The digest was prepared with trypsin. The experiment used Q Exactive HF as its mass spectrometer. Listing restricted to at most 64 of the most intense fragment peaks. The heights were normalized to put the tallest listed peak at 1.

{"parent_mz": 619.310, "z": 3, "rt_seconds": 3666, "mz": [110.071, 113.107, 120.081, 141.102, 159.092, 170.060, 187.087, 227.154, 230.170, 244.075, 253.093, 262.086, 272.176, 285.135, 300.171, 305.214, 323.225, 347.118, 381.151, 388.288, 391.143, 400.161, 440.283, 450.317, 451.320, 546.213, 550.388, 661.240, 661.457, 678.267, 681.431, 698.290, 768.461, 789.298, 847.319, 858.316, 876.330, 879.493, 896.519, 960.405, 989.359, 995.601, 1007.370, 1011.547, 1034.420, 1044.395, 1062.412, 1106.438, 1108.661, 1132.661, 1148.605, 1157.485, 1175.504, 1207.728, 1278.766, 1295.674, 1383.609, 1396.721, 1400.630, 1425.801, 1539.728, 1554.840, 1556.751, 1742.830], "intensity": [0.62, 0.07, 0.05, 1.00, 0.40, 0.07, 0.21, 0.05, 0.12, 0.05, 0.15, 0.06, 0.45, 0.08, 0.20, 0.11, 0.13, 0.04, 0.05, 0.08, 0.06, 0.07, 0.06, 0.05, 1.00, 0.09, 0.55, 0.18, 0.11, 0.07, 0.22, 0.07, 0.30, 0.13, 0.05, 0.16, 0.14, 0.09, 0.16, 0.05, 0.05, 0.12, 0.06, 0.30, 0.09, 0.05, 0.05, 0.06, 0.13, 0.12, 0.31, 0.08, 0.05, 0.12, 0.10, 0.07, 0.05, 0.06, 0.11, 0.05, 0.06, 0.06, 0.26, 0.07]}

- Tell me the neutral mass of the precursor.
  1854.908 Da, the result of (m/z minus 1.00728) times 3.

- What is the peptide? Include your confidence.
  LWC(+57.02)TFHDQSMVK(+304.21) (99%)

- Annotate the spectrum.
  - 451.320: y(1)
- 550.388: y(2)
- 681.431: y(3)
- 768.461: y(4)
- 896.519: y(5)
- 1011.547: y(6)
- 1148.605: y(7)
- 1295.674: y(8)
- 1396.721: y(9)
- 1556.751: y(10)
- 1742.830: y(11)
- 300.171: b(2)
- 960.405: b(7)
- 1175.504: b(9)
- 879.493: y(5)-NH3
- 1539.728: y(10)-NH3
- 1157.485: b(9)-H2O
- 272.176: a(2)
- 244.075: internal-C(+57.02)T-H2O
- 253.093: internal-HD
- 262.086: internal-C(+57.02)T
- 285.135: internal-FH
- 347.118: internal-WC(+57.02)
- 381.151: internal-HDQ
- 400.161: internal-FHD
- 546.213: internal-C(+57.02)TFH
- 110.071: immonium H
- 120.081: immonium F
- 159.092: immonium W
- 305.214: tag ion

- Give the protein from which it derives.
  Aldo-keto reductase family 1 member B1 (Akr1b1, P07943), residues 79 to 90 (other genes whose proteins hold it: 2).